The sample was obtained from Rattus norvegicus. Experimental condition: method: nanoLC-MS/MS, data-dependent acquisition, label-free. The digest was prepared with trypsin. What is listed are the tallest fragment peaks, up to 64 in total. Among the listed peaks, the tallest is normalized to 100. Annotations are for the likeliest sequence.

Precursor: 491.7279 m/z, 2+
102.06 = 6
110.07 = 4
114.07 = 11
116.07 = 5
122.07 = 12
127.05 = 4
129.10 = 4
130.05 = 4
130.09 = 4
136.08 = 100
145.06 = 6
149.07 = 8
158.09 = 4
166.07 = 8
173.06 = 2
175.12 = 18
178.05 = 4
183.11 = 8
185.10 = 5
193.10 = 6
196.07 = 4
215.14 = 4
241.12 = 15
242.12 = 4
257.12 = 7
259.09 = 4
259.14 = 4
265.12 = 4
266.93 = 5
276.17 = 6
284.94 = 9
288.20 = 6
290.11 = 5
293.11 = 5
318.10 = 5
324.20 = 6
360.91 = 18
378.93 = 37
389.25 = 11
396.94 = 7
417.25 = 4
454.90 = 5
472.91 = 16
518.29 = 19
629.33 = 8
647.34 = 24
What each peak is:
- 102.06: Imm-E
- 136.08: Imm-Y
- 145.06: a2
- 158.09: y1-NH3
- 173.06: b2
- 175.12: y1
- 215.14: LT internal
- 259.09: EE internal
- 259.14: y2-NH3
- 265.12: YE-CO internal
- 276.17: y2
- 293.11: YE internal
- 389.25: y3
- 518.29: y4
- 629.33: y5-H2O
- 647.34: y5
Peptide: DGYEELTR
Match probability: 99%
Modifications: none
Molecular formula: C41H63N11O17
Mass error: +0.9 ppm
Bonds covered: 6 of 7
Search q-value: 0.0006
From protein: Protein AMBP (Ambp, Q64240)
Protein positions: 341-348
Neutral mass: 981.441 Da
Cleavage: one end was not made by the enzyme
Order not shown by the fragments: D1-G2